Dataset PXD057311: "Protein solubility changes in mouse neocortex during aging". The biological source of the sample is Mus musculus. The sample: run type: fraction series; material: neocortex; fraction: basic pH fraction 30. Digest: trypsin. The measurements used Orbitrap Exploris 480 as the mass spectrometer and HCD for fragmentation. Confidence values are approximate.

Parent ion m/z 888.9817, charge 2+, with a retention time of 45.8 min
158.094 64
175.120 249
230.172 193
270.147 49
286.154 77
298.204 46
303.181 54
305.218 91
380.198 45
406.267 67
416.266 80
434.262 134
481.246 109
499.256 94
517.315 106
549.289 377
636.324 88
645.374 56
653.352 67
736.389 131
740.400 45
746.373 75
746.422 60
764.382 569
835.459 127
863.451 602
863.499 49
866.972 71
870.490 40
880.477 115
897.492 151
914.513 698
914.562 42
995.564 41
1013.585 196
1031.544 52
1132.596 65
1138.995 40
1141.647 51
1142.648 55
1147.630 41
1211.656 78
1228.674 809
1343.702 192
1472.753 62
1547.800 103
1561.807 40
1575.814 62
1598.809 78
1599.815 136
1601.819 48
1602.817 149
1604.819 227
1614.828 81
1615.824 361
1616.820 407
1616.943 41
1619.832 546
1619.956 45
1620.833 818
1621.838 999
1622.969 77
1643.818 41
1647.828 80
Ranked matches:
1. [TMTpro]-EDSQVPATQTLQR (prob. 0.99)
Modifications: a TMTpro tag on the N-terminus; Calculated monoisotopic mass: 1775.9338 Da; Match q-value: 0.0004; Source protein: A-kinase anchor protein 12 (Akap12, Q9WTQ5); Position in protein: 1031-1043; Observed mass: 1775.949 Da; Residues the ladder does not order: P6-A7
Ion assignments: 158.094 -> y1-NH3, 175.120 -> y1, 270.147 -> internal PAT, 286.154 -> y2-NH3, 303.181 -> y2, 305.218 -> cleaved tag, 406.267 -> a1, 416.266 -> y3, 434.262 -> b1, 499.256 -> internal PATQT, 517.315 -> y4, 549.289 -> b2, 636.324 -> b3, 645.374 -> y5, 736.389 -> a4, 746.373 -> b4-H2O, 746.422 -> y6, 764.382 -> b4, 835.459 -> a5, 863.451 -> b5, 880.477 -> precursor-NH3++, 897.492 -> y8-NH3, 914.513 -> y8, 995.564 -> y9-H2O, 1013.585 -> y9, 1031.544 -> b7, 1132.596 -> b8, 1141.647 -> y10, 1142.648 -> y10 M+1, 1211.656 -> y11-NH3, 1228.674 -> y11, 1343.702 -> y12